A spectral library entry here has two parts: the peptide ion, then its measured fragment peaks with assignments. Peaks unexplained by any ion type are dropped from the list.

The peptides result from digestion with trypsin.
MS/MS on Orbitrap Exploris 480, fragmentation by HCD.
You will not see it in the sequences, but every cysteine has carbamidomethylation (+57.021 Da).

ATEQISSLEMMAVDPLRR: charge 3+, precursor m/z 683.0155
(145.096,127) (a(2))
(155.080,171) (b(2)-H2O)
(173.092,164) (b(2))
(175.118,246) (y(1))
(231.096,165) (internal-TE)
(240.095,136) (internal-EQ-H2O)
(258.107,192) (internal-EQ)
(271.180,207) (y(4)++)
(284.121,150) (b(3)-H2O)
(541.350,489) (y(4))
(544.779,102) (y(9)++)
(665.856,114) (y(11)++)
(709.365,190) (y(12)++)
(752.878,999) (y(13)++)
(809.422,643) (y(14)++)
(864.944,184) (y(15)-NH3++)
(873.451,336) (y(15)++)
(937.971,253) (y(16)++)
Estimated probability: 99%

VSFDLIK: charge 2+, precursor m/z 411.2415
(120.080,125) (F immonium)
(147.111,159) (y(1))
(159.112,337) (a(2))
(187.106,155) (b(2))
(260.196,209) (y(2))
(350.133,378) (internal-SFD)
(373.280,136) (y(3))
(376.183,168) (internal-FDL)
(463.217,207) (internal-SFDL)
(488.305,180) (y(4))
(635.372,448) (y(5))
(722.405,999) (y(6))
Estimated probability: 99%